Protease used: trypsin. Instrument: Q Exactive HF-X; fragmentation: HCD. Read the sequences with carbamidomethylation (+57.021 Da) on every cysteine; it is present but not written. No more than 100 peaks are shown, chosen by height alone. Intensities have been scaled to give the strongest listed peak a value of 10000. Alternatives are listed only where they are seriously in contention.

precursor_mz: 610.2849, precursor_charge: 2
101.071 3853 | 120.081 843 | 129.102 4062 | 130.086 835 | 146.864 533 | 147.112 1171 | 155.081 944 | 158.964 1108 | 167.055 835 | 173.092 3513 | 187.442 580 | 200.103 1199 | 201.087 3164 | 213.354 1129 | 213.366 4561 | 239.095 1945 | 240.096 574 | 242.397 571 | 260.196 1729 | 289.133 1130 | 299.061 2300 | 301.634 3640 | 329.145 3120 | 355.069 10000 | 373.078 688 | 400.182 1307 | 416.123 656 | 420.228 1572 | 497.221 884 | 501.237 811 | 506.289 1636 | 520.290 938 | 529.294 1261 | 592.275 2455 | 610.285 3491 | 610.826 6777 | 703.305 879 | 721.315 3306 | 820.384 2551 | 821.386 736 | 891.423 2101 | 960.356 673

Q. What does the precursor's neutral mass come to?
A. 1218.555 Da, where the mass equals 2 times (m/z − 1.00728).

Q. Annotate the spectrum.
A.
260.196 → y2 +KI
420.228 → y3 +C
592.275 → y5 +GD
721.315 → y6 +E
820.384 → y7 +V
891.423 → y8 +A
201.087 → b2 +AE
329.145 → b3 +Q
400.182 → b4 +A
703.305 → y6-H2O
501.237 → y9-H2O^2+
173.092 → a2
610.285 → parent^2+
101.071 → imm. Q
821.386 → y7 iso1

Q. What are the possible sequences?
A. AEQAVEGDCKI (0.99)